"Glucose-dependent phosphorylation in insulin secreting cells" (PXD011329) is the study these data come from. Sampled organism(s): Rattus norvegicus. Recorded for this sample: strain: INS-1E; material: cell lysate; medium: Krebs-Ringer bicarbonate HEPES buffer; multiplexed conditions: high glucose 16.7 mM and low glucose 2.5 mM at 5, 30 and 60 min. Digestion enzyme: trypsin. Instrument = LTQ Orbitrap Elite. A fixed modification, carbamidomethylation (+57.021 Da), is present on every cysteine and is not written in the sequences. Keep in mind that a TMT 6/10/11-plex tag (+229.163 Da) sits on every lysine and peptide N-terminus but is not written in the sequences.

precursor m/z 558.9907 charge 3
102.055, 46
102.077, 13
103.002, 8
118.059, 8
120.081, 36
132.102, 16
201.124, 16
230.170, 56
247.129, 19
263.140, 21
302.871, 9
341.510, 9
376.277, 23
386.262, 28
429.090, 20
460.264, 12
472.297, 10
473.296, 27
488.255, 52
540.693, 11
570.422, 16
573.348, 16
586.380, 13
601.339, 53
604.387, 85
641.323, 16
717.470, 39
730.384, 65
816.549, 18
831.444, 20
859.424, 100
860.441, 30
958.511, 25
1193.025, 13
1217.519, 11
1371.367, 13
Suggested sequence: EELEEVIKDI - almost certain
Modified residues: only the fixed ones | Molecular formula: C69[13C]8H129N13[15N]2O25 | Calculated monoisotopic mass: 1673.9493 Da | Cleavages seen: 8 of 9 | Protein: Proteasome subunit alpha type-5 (Psma5, P34064) | Residues: 232-241
Annotation: 102.06 immonium E; 132.10 y(1); 230.17 tag ion; 247.13 y(2); 460.26 a(2); 473.30 y(6)(2+); 488.26 b(2); 570.42 VIK internal; 573.35 a(3); 586.38 y(3)-H2O; 601.34 b(3); 604.39 y(3); 717.47 y(4); 730.38 b(4); 859.42 b(5)